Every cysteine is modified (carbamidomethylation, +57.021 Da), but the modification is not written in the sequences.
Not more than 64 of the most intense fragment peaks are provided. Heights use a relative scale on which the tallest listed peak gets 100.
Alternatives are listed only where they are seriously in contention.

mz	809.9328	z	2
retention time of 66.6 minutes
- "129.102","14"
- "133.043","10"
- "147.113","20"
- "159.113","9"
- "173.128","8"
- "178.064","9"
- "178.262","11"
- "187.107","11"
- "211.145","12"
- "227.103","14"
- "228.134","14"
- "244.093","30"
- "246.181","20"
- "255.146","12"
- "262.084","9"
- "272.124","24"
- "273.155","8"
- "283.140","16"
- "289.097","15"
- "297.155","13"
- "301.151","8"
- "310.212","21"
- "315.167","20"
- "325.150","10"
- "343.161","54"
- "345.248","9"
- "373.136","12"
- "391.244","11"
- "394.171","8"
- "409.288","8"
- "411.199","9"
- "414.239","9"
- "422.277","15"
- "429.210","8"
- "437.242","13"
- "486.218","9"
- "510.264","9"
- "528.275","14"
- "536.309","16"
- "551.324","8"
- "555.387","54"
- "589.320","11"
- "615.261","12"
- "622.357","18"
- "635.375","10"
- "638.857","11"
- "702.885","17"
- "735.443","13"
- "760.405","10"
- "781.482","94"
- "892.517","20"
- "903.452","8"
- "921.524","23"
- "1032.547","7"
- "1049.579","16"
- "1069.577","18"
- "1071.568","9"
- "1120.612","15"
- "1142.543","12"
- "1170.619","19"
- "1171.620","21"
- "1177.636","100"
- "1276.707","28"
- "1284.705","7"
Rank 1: ENVVQSVTSVAEKTK
Estimated probability: 90%
Mods: none
Molecular formula: C68H119N19O26
Mass error: -3.9 ppm
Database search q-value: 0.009
Taxon: Mus musculus
Order not shown by the fragments: E1-N2, S6-T14
Interpreted peaks:
* 1177.636 = y11
* 343.161 = b3
* 244.093 = b2
* 1276.707 = y12
* 147.113 = y1
* 315.167 = a3
* 1049.579 = y10
* 129.102 = y1-H2O
* 638.857 = y12++
* 589.320 = y11++
* 325.150 = b3-H2O
* 1032.547 = y10-NH3
Likely also present: GGSVQVLEDQELTCQPEPLVVK (3+, m/z 809.08): y2 246.181, b4 301.151, y3 345.248, b5 429.210, b6 528.275, y5 555.387, y7 781.482, y10 1170.619

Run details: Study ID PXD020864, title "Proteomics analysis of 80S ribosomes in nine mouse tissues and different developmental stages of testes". Organism of origin: Mus musculus. Sample conditions: material: kidney; time: adult; extract: 80S ribosome (monosome) proteins. Digestion enzyme: trypsin. MS/MS on Orbitrap Fusion Lumos, fragmentation by HCD.